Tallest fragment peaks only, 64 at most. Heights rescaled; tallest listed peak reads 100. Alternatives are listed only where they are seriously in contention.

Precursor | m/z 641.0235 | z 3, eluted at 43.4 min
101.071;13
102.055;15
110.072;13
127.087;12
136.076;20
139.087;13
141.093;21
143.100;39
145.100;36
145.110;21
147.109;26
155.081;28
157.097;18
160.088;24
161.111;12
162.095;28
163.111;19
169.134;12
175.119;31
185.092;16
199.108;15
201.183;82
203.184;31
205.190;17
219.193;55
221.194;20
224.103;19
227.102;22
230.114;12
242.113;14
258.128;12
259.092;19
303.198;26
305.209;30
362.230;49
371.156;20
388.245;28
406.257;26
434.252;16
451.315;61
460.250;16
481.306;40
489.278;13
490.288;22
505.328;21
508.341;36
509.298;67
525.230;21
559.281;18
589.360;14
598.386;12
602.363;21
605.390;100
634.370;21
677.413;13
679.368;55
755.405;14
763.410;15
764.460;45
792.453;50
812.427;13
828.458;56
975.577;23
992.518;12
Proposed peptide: (+304.21)-GFP(+15.99)GLPGPSGEPGK(+304.21) [0.75]
Observed mass: 1920.049 Da
Peak assignments:
E immonium: 102.055
internal GPS-H2O: 224.103
internal GPS: 242.113
y3^2: 303.198
whole tag: 305.209
b1: 362.230
internal PSGE: 371.156
y1: 451.315
a2: 481.306
y2: 508.341
b2: 509.298
internal PGPSGE: 525.230
y3: 605.390
b4: 679.368
a5: 764.460
b5: 792.453

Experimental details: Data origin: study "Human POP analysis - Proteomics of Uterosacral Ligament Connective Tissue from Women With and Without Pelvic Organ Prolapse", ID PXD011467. This sample is of Homo sapiens origin. Recorded for this sample: material: uterosacral ligament connective tissue. Digestion protease: trypsin. Spectrometer: Q Exactive.